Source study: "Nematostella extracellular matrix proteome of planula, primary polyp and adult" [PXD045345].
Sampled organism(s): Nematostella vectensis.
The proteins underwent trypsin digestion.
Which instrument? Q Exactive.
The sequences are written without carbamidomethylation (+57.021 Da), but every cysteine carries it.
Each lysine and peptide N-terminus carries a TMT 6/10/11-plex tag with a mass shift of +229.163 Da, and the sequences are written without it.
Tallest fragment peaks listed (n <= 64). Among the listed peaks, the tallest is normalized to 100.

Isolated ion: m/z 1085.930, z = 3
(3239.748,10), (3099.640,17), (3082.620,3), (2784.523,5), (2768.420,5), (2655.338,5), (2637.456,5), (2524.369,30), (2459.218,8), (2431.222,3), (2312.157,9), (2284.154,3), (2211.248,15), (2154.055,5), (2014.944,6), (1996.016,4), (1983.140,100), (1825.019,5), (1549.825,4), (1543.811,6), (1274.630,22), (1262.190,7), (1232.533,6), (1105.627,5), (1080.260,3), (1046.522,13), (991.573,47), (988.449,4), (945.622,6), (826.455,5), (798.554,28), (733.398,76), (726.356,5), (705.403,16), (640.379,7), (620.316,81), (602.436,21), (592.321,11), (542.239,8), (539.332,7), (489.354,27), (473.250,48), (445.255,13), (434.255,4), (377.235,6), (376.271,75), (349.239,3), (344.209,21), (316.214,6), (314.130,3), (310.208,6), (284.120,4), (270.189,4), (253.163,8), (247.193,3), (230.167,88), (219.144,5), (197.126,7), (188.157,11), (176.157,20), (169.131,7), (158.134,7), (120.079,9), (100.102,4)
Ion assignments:
- intact tag, 230.167
- b3, 620.316
- b4, 733.398
- y1, 376.271
- b2, 473.250
- y16²⁺, 991.573
- y5, 798.554
- y2, 489.354
- b9, 1274.630
- b1, 344.209
- y3, 602.436
- a4, 705.403
- a2, 445.255
- b7, 1046.522
- a3, 592.321
- Imm-F, 120.079
- int(PTDLD), 542.239
- int(PV), 197.126
- int(PV-CO), 169.131
- y21²⁺, 1262.190
- y6, 945.622
- int(PVL), 310.208
- a1, 316.214
- b11, 1543.811
- y18²⁺, 1105.627
- int(IR), 270.189
- int(PGE), 284.120
- prec-NH3³⁺, 1080.260
- int(PTD), 314.130
Best hit: NEFIPTDLDIRPAPGETSQFPVLIK
Estimated probability: 99%
Modified residues: only the fixed ones
Chemical formula: C144[13C]8H241N33[15N]2O43
Calculated monoisotopic mass: 3254.7957 Da
Share of listed intensity explained: 66%
Cleavages seen: 12 of 24
Protein match: Peptidase M16 middle/third domain-containing protein (NEMVEDRAFT_v1g148988, A7T7K7)
Position in protein: 51-75
Observed mass: 3254.768 Da
Order not shown by the fragments: P5-D7, L8-D9, I10-R11, P12-Q19, P21-V22